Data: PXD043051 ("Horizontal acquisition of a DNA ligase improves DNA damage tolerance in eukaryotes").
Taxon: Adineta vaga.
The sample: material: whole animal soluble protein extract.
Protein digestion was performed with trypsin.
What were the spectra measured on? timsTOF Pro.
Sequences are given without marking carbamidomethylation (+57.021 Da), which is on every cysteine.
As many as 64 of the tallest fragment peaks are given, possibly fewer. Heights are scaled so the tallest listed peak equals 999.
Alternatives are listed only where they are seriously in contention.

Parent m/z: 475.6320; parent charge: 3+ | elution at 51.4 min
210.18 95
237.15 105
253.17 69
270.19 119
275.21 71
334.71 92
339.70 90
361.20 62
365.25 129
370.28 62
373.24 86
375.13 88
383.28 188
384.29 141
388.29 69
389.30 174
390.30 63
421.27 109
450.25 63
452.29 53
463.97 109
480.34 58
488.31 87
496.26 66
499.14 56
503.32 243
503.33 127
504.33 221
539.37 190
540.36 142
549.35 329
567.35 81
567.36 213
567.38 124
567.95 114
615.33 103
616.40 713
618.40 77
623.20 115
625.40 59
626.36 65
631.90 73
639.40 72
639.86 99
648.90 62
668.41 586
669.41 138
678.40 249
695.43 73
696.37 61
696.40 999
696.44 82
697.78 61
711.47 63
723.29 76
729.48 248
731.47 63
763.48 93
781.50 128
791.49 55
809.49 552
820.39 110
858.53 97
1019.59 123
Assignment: IRLPSELIDLKK
Certainty: tentative
Could also be: LRLPSELIDLKK, tentative
Leucine and isoleucine cannot be told apart here.
Peak assignments (top candidate): 253.17 -> b2-NH3 | 270.19 -> b2 | 275.21 -> y2 | 339.70 -> b6-H2O 2+ | 365.25 -> y6 2+ | 370.28 -> y3-H2O | 383.28 -> b3 | 388.29 -> y3 | 503.32 -> y4 | 539.37 -> a5 | 549.35 -> b5-H2O | 567.36 -> b5 | 616.40 -> y5 | 668.41 -> a6 | 678.40 -> b6-H2O | 696.40 -> b6 | 711.47 -> y6-H2O | 729.48 -> y6 | 791.49 -> b7-H2O | 809.49 -> b7 | 858.53 -> y7 | 1019.59 -> b9-H2O